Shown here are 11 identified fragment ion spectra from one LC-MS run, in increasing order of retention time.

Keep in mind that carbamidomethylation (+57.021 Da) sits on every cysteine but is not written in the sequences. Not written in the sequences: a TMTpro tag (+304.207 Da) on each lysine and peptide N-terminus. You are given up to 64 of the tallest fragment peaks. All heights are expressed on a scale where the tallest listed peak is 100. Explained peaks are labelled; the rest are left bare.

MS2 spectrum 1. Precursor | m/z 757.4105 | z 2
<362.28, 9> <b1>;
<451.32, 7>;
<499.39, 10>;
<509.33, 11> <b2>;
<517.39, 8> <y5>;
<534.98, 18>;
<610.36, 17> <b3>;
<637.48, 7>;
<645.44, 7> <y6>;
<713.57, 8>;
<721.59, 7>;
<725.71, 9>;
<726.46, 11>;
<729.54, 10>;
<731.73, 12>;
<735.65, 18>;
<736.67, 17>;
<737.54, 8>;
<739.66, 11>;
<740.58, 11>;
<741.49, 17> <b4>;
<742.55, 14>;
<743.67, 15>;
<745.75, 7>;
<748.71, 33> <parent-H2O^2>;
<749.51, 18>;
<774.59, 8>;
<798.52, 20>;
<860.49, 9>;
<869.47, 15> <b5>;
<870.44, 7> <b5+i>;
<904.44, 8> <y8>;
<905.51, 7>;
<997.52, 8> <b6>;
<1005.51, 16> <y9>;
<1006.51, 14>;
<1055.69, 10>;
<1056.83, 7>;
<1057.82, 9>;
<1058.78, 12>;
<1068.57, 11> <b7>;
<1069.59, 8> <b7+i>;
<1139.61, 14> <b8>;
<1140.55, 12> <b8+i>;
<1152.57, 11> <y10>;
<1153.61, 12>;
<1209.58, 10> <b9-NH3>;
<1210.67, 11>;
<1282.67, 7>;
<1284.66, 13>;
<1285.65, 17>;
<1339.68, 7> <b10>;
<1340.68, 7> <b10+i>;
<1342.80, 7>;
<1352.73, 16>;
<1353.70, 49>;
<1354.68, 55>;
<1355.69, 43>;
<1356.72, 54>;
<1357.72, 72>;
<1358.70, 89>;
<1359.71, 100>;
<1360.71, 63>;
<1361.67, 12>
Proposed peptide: GFTMQQAASLR 0.90
Share of listed intensity explained: 20%
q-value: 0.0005
Order not fixed by the main ion series: S9-L10

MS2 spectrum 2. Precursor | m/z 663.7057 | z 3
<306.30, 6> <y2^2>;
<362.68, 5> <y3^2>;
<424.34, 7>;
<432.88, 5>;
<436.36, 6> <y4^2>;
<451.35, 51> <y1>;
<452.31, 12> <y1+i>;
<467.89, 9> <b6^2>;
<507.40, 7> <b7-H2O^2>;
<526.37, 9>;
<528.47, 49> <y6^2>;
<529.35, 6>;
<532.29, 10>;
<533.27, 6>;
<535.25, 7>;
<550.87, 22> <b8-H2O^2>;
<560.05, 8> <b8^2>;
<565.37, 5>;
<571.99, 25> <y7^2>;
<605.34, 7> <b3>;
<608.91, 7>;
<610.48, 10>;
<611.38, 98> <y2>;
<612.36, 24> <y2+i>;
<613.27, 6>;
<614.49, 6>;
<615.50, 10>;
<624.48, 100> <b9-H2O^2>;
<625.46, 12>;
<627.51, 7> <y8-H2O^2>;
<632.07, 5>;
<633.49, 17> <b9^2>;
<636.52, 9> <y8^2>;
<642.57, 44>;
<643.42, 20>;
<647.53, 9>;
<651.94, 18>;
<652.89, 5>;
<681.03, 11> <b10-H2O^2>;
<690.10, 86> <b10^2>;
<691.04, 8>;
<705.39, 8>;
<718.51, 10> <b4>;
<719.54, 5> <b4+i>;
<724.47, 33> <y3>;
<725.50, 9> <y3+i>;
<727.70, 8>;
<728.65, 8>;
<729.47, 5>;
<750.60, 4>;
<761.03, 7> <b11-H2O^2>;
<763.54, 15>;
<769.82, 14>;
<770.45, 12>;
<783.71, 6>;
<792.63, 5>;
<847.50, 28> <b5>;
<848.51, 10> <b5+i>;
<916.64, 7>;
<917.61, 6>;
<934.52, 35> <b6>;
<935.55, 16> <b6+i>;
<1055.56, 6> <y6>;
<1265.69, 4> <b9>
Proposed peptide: QATLESPSFLCK 0.99
Share of listed intensity explained: 70%
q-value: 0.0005
Order not fixed by the main ion series: Q1-T3, P7-S8

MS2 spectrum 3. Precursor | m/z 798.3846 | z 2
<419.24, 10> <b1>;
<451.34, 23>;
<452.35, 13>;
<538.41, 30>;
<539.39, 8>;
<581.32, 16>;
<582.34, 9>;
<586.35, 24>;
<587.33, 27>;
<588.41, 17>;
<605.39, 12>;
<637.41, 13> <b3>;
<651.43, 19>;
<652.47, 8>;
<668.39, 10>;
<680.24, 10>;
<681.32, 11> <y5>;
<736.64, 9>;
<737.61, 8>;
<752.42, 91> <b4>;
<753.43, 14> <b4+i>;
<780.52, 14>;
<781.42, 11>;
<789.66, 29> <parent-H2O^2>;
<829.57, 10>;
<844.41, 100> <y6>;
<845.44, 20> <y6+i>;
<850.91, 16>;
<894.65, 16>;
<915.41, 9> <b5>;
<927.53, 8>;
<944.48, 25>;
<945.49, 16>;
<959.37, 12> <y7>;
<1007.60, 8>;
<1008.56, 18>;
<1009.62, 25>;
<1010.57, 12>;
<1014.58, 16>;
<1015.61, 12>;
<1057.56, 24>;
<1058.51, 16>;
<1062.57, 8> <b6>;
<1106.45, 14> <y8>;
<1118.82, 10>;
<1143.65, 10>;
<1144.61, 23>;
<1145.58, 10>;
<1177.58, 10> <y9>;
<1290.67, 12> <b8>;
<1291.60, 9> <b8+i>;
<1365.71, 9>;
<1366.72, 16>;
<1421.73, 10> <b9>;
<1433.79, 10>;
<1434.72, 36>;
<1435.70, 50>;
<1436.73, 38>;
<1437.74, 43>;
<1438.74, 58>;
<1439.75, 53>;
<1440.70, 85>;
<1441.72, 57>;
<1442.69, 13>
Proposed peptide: NAFDYFNNMR 0.99
Share of listed intensity explained: 27%
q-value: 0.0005
Order not fixed by the main ion series: none

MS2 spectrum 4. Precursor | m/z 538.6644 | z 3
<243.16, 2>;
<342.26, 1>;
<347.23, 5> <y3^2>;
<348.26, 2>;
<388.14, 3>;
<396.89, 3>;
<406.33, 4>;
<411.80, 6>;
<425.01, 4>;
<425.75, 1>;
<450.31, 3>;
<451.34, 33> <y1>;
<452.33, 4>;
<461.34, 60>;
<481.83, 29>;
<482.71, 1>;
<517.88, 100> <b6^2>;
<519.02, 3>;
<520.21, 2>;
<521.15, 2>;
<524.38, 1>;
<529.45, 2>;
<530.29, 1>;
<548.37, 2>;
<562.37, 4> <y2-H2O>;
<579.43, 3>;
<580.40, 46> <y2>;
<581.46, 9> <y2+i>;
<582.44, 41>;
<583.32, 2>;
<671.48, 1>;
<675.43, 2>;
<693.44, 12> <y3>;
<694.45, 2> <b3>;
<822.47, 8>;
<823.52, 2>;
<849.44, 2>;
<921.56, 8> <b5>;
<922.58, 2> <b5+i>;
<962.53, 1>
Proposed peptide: FLENLLEK 0.99
Share of listed intensity explained: 53%
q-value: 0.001
Order not fixed by the main ion series: F1-E3, N4-L5

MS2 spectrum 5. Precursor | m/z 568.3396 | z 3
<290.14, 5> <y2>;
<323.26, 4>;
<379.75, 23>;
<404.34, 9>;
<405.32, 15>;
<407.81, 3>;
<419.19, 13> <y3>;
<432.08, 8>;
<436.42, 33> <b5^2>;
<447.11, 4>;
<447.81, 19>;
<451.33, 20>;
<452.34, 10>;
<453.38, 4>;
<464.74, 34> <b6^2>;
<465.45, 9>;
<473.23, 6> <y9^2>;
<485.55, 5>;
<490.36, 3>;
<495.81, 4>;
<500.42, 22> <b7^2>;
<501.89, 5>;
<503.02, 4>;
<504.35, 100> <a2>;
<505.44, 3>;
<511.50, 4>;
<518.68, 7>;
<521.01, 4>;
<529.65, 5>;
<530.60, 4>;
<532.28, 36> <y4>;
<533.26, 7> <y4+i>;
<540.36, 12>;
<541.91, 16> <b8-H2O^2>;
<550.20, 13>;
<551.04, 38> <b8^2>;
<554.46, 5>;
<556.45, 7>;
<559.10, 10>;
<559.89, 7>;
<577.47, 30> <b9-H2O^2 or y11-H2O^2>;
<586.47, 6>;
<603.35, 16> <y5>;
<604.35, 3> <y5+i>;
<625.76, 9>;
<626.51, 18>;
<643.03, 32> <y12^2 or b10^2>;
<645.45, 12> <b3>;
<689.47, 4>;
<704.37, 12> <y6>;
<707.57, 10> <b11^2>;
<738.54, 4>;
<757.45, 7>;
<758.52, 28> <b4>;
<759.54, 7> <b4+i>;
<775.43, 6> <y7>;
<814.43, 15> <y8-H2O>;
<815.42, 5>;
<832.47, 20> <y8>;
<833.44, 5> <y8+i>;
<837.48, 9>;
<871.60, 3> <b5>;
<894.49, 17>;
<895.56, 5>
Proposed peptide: NLLLLGATAIEDR 0.99
Share of listed intensity explained: 62%
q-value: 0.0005
Order not fixed by the main ion series: N1-L3, D12-R13

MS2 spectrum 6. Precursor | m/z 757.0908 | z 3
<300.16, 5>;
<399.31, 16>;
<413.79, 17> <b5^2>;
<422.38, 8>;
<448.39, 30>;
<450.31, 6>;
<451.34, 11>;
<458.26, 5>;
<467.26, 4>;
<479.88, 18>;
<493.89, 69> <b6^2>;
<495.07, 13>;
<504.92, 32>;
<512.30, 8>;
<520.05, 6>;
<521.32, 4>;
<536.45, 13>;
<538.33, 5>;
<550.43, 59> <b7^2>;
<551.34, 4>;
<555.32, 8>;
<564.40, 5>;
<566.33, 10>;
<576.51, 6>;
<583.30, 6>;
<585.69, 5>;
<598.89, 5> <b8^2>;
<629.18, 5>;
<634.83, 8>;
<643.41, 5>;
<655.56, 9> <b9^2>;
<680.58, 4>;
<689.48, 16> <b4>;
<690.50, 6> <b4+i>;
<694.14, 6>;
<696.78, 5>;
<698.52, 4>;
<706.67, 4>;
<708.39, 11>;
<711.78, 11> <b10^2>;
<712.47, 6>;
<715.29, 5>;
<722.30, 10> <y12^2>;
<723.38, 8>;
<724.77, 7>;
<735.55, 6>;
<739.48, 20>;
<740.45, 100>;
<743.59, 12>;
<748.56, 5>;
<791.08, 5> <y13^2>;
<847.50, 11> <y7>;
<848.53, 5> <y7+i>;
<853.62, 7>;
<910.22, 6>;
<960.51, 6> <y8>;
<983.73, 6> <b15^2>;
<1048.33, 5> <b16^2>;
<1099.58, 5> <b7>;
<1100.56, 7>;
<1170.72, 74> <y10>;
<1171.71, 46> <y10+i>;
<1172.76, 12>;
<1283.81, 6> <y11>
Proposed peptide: IAAEHCIPLLTSLLEER 0.99
Share of listed intensity explained: 43%
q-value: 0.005
Order not fixed by the main ion series: I1-E4, T11-E15

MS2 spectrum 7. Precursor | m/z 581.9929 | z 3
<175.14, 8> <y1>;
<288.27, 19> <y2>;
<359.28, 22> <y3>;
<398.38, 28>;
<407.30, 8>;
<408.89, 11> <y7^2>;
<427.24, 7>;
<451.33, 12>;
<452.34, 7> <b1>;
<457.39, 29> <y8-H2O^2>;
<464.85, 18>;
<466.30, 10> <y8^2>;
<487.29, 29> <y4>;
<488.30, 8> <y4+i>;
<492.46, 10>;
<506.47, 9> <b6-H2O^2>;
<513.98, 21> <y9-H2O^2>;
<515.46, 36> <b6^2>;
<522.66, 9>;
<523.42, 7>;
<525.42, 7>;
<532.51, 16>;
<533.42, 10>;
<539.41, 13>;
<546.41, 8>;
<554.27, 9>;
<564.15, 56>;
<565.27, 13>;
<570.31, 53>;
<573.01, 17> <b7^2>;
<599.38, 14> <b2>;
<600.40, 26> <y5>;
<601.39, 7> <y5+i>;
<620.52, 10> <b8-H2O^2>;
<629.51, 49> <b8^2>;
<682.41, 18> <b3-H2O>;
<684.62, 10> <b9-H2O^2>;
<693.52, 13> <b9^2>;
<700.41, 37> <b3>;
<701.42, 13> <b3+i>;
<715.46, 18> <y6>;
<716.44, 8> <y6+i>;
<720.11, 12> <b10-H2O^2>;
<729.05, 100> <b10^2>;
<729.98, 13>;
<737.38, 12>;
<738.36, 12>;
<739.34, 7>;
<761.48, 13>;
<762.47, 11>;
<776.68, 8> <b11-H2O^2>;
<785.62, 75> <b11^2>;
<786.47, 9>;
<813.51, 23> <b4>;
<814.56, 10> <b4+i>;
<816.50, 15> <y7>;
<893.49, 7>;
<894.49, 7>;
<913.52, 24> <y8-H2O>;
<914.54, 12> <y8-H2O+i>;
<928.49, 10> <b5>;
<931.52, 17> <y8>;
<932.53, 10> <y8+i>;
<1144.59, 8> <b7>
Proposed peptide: FFTLDTDLQALR 0.99
Share of listed intensity explained: 68%
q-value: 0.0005
Order not fixed by the main ion series: none

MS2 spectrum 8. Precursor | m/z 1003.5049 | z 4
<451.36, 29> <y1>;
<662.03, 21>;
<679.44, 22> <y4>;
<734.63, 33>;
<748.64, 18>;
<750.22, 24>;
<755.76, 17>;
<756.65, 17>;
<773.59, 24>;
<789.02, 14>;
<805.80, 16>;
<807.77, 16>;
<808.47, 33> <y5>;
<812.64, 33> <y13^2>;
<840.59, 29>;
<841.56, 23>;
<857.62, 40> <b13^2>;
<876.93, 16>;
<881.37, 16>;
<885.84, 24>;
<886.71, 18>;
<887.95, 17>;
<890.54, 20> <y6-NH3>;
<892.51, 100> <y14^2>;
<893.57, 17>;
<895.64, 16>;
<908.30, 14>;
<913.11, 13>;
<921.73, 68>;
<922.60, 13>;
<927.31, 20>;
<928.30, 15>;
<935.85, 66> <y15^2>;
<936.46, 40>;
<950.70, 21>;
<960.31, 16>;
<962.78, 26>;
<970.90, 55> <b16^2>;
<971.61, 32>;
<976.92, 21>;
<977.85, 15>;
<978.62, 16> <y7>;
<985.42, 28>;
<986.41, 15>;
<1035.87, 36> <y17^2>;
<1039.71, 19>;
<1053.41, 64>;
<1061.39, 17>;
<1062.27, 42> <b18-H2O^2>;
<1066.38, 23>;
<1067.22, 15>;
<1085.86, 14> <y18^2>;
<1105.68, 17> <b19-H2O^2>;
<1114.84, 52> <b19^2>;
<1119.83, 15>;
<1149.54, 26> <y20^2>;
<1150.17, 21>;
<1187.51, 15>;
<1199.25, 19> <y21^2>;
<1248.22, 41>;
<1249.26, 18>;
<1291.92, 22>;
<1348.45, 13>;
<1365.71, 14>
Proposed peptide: VNYGQSTDINAFVGAVSLSCSDSGLWAVEGGNK 0.90
Share of listed intensity explained: 38%
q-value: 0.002
Order not fixed by the main ion series: V1-F12, G14-A15, S17-L18, S21-W26, A27-V28, G30-N32

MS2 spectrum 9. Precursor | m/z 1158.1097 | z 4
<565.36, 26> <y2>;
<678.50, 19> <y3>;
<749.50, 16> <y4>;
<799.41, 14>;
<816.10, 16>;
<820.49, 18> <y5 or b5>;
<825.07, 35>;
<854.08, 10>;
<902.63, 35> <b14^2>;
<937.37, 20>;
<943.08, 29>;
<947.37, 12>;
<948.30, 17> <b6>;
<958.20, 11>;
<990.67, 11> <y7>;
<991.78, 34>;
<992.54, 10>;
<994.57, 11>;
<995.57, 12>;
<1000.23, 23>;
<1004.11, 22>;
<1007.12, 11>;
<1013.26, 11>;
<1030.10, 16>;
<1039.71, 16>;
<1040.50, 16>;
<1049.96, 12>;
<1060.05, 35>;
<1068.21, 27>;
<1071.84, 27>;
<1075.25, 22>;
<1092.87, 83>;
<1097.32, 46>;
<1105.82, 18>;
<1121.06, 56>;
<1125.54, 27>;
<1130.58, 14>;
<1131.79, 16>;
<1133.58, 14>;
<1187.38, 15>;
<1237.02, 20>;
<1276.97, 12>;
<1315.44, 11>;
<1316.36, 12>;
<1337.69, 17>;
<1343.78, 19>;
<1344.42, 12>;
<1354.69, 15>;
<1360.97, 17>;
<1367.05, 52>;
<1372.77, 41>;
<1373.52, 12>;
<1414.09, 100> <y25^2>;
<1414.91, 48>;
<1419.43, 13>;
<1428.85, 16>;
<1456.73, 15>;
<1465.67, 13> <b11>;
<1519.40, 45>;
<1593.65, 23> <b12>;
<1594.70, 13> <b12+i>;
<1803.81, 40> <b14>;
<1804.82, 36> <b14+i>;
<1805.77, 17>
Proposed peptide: ASQTQQEDSGEQPLPPTSNQDLGEASLQATLLGLAALNK 0.90
Share of listed intensity explained: 24%
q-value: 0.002
Order not fixed by the main ion series: A1-Q6, E7-E11, P13-L14, P15-L32, G33-A35, N38-K39

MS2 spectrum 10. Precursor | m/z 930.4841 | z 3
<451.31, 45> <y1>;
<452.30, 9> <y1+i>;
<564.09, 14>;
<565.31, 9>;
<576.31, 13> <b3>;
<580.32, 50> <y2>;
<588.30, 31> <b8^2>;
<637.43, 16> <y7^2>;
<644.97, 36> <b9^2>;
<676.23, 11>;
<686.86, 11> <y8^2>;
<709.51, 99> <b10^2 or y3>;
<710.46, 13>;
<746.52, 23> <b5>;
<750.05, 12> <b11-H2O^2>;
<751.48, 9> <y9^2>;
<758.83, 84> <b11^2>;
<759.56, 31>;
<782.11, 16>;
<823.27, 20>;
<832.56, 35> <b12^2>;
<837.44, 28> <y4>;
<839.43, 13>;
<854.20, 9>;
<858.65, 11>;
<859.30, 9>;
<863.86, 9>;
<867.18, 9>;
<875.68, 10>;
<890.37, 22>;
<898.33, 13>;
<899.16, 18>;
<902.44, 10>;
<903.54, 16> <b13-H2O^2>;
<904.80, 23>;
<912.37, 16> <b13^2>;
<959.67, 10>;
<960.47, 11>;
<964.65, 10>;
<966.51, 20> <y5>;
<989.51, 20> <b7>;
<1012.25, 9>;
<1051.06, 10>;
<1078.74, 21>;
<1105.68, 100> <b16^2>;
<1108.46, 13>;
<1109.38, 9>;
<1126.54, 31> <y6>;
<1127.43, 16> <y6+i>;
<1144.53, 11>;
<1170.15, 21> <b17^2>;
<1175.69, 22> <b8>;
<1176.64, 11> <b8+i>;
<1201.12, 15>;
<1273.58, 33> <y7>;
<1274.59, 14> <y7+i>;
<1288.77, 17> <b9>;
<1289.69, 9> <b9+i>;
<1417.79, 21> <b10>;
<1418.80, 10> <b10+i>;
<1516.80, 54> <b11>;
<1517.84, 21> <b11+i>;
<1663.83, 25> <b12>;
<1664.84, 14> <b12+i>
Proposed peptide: SIAGIDQWLEVFCEQEEK 0.99
Share of listed intensity explained: 72%
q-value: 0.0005
Order not fixed by the main ion series: S1-A3, G4-I5, D6-Q7, Q15-E16

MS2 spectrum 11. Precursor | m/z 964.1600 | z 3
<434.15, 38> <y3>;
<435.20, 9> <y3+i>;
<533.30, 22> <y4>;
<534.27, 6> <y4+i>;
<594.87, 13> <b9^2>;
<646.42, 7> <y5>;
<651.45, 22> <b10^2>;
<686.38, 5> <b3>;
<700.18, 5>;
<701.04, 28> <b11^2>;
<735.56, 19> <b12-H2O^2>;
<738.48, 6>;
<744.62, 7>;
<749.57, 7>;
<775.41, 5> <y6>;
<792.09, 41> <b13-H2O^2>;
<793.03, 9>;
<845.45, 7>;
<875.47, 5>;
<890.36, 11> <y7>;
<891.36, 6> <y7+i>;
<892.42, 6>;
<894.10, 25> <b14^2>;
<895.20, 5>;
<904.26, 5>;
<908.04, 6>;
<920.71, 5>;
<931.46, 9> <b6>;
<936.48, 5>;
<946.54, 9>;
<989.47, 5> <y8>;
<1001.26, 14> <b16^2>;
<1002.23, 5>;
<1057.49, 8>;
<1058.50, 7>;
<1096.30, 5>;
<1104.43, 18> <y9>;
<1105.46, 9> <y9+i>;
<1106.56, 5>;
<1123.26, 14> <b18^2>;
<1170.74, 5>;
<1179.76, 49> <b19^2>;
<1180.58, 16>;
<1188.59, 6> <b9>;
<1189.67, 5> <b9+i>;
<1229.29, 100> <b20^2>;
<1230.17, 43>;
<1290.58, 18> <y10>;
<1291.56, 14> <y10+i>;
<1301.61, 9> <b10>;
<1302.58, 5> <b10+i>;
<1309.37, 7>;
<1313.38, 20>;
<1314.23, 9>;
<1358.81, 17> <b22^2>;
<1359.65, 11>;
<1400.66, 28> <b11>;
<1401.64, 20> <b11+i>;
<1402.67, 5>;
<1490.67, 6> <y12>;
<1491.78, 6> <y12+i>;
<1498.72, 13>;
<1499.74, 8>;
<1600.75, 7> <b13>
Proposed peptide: YFATGSADALVSLWDVDELVCVR 0.99
Share of listed intensity explained: 71%
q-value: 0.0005
Order not fixed by the main ion series: Y1-A3, T4-S6, A7-A9, S12-L13, C21-V22

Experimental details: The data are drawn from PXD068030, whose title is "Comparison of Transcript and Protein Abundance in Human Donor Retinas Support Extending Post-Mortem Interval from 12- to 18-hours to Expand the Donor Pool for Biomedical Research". The sample was obtained from Homo sapiens. Sample conditions: material: retina (macular punch inferior to fovea); mixed in multiplex: post-mortem interval 12 h and 18 h, 7 donors; fraction: high pH fraction 30% acetonitrile. Enzyme used for proteolysis: trypsin. Spectra were acquired by CID fragmentation; the instrument was Orbitrap Eclipse. Fragment masses are of low resolution, good to about 0.5 m/z.